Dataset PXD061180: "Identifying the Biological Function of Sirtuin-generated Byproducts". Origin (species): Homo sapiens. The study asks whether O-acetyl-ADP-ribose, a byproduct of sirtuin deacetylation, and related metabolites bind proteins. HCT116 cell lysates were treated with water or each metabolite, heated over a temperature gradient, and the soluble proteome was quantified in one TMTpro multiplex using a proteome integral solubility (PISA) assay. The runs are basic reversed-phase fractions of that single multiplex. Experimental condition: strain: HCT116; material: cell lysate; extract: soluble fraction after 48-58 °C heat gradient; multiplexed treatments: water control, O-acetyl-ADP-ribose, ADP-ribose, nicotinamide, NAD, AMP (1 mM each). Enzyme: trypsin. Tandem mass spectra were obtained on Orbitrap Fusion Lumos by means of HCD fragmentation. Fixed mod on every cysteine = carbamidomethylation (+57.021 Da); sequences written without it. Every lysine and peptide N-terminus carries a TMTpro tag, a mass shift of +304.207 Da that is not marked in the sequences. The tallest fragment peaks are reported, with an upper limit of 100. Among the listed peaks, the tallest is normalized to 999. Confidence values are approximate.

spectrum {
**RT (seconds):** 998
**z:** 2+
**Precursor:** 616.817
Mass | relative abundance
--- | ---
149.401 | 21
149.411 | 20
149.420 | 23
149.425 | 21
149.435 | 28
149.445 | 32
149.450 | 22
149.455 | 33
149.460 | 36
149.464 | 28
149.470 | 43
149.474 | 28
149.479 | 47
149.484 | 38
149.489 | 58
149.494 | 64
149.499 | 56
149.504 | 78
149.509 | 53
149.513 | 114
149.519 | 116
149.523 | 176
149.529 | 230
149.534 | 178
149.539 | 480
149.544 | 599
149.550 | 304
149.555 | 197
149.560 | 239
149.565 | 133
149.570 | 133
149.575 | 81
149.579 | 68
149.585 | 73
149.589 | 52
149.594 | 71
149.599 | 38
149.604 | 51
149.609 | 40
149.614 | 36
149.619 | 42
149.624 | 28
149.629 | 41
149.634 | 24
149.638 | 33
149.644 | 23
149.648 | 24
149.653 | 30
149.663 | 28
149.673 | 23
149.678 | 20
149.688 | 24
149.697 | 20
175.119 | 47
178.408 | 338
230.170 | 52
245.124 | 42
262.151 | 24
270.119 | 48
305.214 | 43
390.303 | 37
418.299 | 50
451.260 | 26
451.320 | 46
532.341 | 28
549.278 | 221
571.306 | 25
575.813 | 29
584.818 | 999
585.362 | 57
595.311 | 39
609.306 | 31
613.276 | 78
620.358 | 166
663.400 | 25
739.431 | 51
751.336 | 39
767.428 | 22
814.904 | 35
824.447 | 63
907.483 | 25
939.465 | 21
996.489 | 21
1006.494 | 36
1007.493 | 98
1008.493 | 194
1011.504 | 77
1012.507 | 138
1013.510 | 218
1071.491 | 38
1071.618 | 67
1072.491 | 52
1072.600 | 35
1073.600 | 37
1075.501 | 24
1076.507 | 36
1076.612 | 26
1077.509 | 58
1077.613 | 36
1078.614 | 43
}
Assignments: y1 at 175.119, y2-NH3 at 245.124, y2 at 262.151, cleaved tag at 305.214, a1 at 390.303, b1 at 418.299, y5-CH4SO at 549.278, precursor-CH4SO++ at 584.818, y5 at 613.276, b3 at 620.358, a4 at 739.431, y7-CH4SO at 751.336, b4 at 767.428, b5 at 824.447, b6-CH4SO at 907.483
Peptide call: ISDFGM[Oxidation]SR 90%
Order taken from the database: S2-D3